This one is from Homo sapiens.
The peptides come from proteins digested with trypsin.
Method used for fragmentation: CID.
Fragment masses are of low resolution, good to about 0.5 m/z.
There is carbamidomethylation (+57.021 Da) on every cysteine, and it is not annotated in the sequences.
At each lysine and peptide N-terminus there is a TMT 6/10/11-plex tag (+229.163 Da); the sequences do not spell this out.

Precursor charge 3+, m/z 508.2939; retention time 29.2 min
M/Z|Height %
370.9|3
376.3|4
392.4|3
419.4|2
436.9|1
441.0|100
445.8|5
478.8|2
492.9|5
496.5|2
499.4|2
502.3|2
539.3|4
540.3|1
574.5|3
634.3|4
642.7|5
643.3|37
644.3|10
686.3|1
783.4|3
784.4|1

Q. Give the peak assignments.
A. y1 = 376.3, y2 = 539.3, y4 = 783.4, y4++ = 392.4, y5++ = 441.0, b5 = 643.3, b6++ = 370.9, b8++ = 492.9, b9++ = 574.5, y2 isotope = 540.3, b5 isotope = 644.3, y4 isotope = 784.4

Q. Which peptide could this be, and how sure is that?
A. AAAAEPPFYK
Conf.: 99%
Runners-up: n/a

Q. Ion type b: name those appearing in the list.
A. b5, b6, b8 and b9.

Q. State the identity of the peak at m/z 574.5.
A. The peak at m/z 574.5 belongs to b9++, i.e. the first 9 residues (AAAAEPPFY), charge 2+.

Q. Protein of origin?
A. Insulin receptor substrate 4 (IRS4, O14654), residues 223 to 232.